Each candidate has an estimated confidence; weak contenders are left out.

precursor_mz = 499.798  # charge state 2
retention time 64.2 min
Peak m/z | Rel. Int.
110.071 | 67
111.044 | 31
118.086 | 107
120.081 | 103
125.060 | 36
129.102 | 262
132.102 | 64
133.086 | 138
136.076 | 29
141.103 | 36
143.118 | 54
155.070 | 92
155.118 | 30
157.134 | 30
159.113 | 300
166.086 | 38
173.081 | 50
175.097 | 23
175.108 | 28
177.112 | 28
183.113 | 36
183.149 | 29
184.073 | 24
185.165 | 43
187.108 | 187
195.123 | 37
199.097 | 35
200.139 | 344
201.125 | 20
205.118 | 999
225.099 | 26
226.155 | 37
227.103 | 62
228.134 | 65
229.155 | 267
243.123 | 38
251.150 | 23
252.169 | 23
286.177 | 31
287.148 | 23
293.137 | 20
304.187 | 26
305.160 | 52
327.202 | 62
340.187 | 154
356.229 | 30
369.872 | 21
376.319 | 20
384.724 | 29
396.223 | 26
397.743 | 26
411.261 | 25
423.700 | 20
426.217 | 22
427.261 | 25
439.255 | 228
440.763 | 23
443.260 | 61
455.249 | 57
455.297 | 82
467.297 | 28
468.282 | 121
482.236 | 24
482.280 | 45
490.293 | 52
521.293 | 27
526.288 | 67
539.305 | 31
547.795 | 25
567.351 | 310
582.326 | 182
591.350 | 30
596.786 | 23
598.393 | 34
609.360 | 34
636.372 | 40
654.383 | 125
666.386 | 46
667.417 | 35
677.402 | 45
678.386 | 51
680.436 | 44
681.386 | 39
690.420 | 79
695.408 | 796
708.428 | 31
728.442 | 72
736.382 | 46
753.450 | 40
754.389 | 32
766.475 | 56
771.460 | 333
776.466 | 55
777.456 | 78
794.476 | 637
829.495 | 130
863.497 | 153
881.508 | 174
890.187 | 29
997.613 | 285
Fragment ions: 118.086: y1 +V, 205.118: y2 +S, 304.187: y3 +V, 771.460: y7, 228.134: b2 +NI, 356.229: b3 +K, 582.326: b5 +PE, 695.408: b6 +I, 794.476: b7 +V, 397.743: b7 2+, 881.508: b8 +S, 187.108: y2-H2O, 286.177: y3-H2O, 753.450: y7-H2O, 677.402: b6-H2O, 678.386: b6-NH3, 776.466: b7-H2O, 777.456: b7-NH3, 863.497: b8-H2O, 200.139: a2, 667.417: a6, 226.155: int(KP), 227.103: int(PE), 340.187: int(PEI), 439.255: int(PEIV), 468.282: int(IKPE), 526.288: int(PEIVS)
Best match: NIKPEIVSV [99%]
PTMs: none; Molecular formula: C45H79N11O14; Backbone bonds with an ion: 6 of 8; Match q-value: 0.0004; Source protein: Protein diaphanous homolog 1 (DIAPH1, O60610); Protein positions: 952-960; Measured neutral mass: 997.581 Da

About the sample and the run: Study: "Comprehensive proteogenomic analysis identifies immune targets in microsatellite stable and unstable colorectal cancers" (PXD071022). The sample comes from Homo sapiens. Sample details: material: primary tumor tissue (colon); clinical group: colorectal adenocarcinoma; extract: HLA class I peptides (W6/32 immunoprecipitation). A protease was not used on the sample before the peptides were measured. Recorded on Orbitrap Ascend.